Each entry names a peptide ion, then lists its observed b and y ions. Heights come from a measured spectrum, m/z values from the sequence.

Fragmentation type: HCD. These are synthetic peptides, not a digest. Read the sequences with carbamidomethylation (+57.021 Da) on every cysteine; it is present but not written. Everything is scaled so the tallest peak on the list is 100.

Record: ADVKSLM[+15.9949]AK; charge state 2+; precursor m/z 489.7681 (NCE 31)
{"mz": 565.301, "i": 100} <y5>; {"mz": 396.736, "i": 78} <y7 2+>; {"mz": 693.396, "i": 58} <y6>; {"mz": 347.202, "i": 24} <y6 2+>; {"mz": 454.250, "i": 22} <y8 2+>; {"mz": 187.071, "i": 20} <b2>; {"mz": 147.113, "i": 18} <y1>; {"mz": 792.465, "i": 14} <y7>
{"mz": 218.150, "i": 13} <y2>; {"mz": 478.269, "i": 10} <y4>; {"mz": 365.185, "i": 9} <y3>; {"mz": 614.351, "i": 5} <b6>; {"mz": 286.140, "i": 5} <b3>; {"mz": 761.386, "i": 5} <b7>; {"mz": 907.492, "i": 3} <y8>; {"mz": 832.423, "i": 2} <b8>

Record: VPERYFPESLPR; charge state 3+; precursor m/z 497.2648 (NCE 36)
{"mz": 695.859, "i": 100} <y11 2+>; {"mz": 472.288, "i": 55} <y4>; {"mz": 698.383, "i": 45} <y6>; {"mz": 601.330, "i": 28} <y5>; {"mz": 272.172, "i": 19} <y2>; {"mz": 647.333, "i": 19} <y10 2+>; {"mz": 582.812, "i": 13} <y9 2+>; {"mz": 349.695, "i": 12} <y6 2+>
{"mz": 175.119, "i": 9} <y1>; {"mz": 1008.515, "i": 8} <y8>; {"mz": 792.404, "i": 7} <b6>; {"mz": 845.452, "i": 6} <y7>; {"mz": 482.272, "i": 6} <b4>; {"mz": 385.256, "i": 5} <y3>; {"mz": 645.336, "i": 5} <b5>; {"mz": 197.128, "i": 2} <b2>
{"mz": 396.706, "i": 1} <b6 2+>; {"mz": 136.589, "i": 1} <y2 2+>

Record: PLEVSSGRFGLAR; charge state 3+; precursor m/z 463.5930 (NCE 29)
{"mz": 589.817, "i": 100} <y11 2+>; {"mz": 646.359, "i": 63} <y12 2+>; {"mz": 525.296, "i": 30} <y10 2+>; {"mz": 475.762, "i": 16} <y9 2+>; {"mz": 211.144, "i": 13} <b2>; {"mz": 340.187, "i": 6} <b3>; {"mz": 175.119, "i": 4} <y1>; {"mz": 526.287, "i": 3} <b5>
{"mz": 432.246, "i": 2} <y8 2+>; {"mz": 563.330, "i": 1} <y5>; {"mz": 439.255, "i": 1} <b4>; {"mz": 388.730, "i": 1} <y7 2+>; {"mz": 572.311, "i": 1} <b11 2+>; {"mz": 413.725, "i": 1} <b8 2+>; {"mz": 416.262, "i": 1} <y4>; {"mz": 487.259, "i": 1} <b9 2+>
{"mz": 246.156, "i": 1} <y2>